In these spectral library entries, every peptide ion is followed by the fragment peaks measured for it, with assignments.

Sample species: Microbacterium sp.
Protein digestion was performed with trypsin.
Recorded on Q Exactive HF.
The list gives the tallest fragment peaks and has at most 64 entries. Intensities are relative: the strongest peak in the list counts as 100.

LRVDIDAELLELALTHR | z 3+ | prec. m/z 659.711
m/z: 136.075; Int: 13
m/z: 175.119; Int: 54 = y1
m/z: 215.138; Int: 21 = internal LT
m/z: 413.227; Int: 21 = y3
m/z: 479.522; Int: 12
m/z: 526.312; Int: 39 = y4
m/z: 597.349; Int: 20 = y5
m/z: 710.433; Int: 42 = y6
m/z: 712.399; Int: 17 = b6
m/z: 749.413; Int: 18
m/z: 839.482; Int: 71 = y7
m/z: 840.474; Int: 21
m/z: 912.470; Int: 100
m/z: 913.488; Int: 44
m/z: 952.549; Int: 18 = y8
m/z: 1025.564; Int: 44 = b9
Reliability: high

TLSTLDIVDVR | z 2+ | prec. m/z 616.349
m/z: 86.097; Int: 14 = imm. L/I
m/z: 101.071; Int: 8
m/z: 116.071; Int: 2
m/z: 142.123; Int: 2
m/z: 143.082; Int: 2
m/z: 143.118; Int: 4
m/z: 161.092; Int: 2 = internal ST-28
m/z: 169.134; Int: 1
m/z: 171.077; Int: 3 = internal ST-18
m/z: 173.129; Int: 1 = internal LS-28
m/z: 175.119; Int: 8 = y1
m/z: 187.144; Int: 100 = a2
m/z: 189.087; Int: 3 = internal ST
m/z: 197.129; Int: 1 = b2-18
m/z: 201.124; Int: 3 = internal LS
m/z: 215.139; Int: 27 = b2
m/z: 229.118; Int: 1 = internal LD
m/z: 238.155; Int: 1
m/z: 257.160; Int: 1 = y2-17
m/z: 266.149; Int: 1
m/z: 274.187; Int: 47 = y2
m/z: 284.160; Int: 6 = b3-18
m/z: 302.170; Int: 4 = b3
m/z: 330.168; Int: 1 = internal TLD
m/z: 367.197; Int: 3
m/z: 381.177; Int: 1
m/z: 385.208; Int: 4 = b4-18
m/z: 389.214; Int: 4 = y3
m/z: 417.200; Int: 2 = internal STLD
m/z: 488.283; Int: 5 = y4
m/z: 530.281; Int: 1
m/z: 601.367; Int: 13 = y5
m/z: 716.394; Int: 19 = y6
m/z: 829.479; Int: 12 = y7
m/z: 930.526; Int: 9 = y8
m/z: 981.545; Int: 3
m/z: 999.552; Int: 2 = y9-18
m/z: 1017.558; Int: 44 = y9
m/z: 1031.566; Int: 1
Reliability: high